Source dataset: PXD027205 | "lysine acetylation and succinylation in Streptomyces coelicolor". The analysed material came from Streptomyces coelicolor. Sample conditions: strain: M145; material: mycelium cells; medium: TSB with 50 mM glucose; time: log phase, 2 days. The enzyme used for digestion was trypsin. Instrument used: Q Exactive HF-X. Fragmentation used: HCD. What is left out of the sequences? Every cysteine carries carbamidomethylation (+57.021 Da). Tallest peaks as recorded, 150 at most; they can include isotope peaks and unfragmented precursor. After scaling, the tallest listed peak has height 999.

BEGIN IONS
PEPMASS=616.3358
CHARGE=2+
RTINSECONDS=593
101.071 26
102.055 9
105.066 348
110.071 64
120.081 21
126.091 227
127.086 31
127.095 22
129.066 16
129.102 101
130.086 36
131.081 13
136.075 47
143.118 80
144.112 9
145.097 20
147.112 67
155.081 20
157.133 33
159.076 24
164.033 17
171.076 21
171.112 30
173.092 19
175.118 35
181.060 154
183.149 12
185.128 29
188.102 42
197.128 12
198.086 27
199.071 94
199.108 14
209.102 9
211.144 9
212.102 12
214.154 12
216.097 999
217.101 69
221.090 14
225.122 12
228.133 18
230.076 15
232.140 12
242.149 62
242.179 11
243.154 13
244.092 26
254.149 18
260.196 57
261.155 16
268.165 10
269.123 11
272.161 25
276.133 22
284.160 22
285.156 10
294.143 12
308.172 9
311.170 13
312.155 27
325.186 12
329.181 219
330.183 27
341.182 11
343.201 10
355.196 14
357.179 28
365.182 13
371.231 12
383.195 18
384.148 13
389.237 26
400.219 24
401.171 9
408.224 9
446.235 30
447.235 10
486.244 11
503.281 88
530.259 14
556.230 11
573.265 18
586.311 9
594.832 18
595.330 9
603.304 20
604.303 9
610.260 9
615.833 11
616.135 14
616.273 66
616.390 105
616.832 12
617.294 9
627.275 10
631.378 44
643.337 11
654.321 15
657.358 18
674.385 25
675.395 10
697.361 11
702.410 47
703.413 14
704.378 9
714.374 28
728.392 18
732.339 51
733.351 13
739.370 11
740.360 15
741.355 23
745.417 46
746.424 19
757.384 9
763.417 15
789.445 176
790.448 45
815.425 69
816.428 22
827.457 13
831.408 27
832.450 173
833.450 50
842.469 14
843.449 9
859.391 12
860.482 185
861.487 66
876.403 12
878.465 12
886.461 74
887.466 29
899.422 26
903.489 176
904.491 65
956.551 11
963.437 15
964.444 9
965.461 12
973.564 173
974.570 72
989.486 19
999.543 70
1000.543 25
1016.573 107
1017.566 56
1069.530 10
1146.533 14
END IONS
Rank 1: SQLASAK(carb)NELK (confidence 90%)
PTMs: carbamylation on K7; Bonds covered: 9 of 10; From protein: Co-chaperone DjlA N-terminal domain-containing protein (SCO7481, Q93JB5); Organism: Streptomyces coelicolor; Observed mass: 1230.657 Da; Order taken from the database: S1-Q2
Assignments:
mz,ion
147.112,y1
260.196,y2
389.237,y3
503.281,y4
674.385,y5
745.417,y6
832.450,y7
903.489,y8
1016.573,y9
216.097,b2
329.181,b3
400.219,b4
129.102,y1-H2O
130.086,y1-NH3
371.231,y3-H2O
657.358,y5-NH3
728.392,y6-NH3
815.425,y7-NH3
886.461,y8-NH3
999.543,y9-NH3
198.086,b2-H2O
199.071,b2-NH3
311.170,b3-H2O
312.155,b3-NH3
383.195,b4-NH3
188.102,a2
131.081,int(AS-CO)
157.133,int(LA-CO)
159.076,int(AS)
185.128,int(LA)
214.154,int(QL-CO)
242.149,int(QL)
244.092,int(NE)
254.149,int(LAS-H2O)
272.161,int(LAS)
357.179,int(NEL)
101.071,Q immonium
102.055,E immonium
217.101,b2 M+1
243.154,int(QL) M+1
330.183,b3 M+1
746.424,y6 M+1
816.428,y7-NH3 M+1
833.450,y7 M+1
887.466,y8-NH3 M+1
904.491,y8 M+1
1000.543,y9-NH3 M+1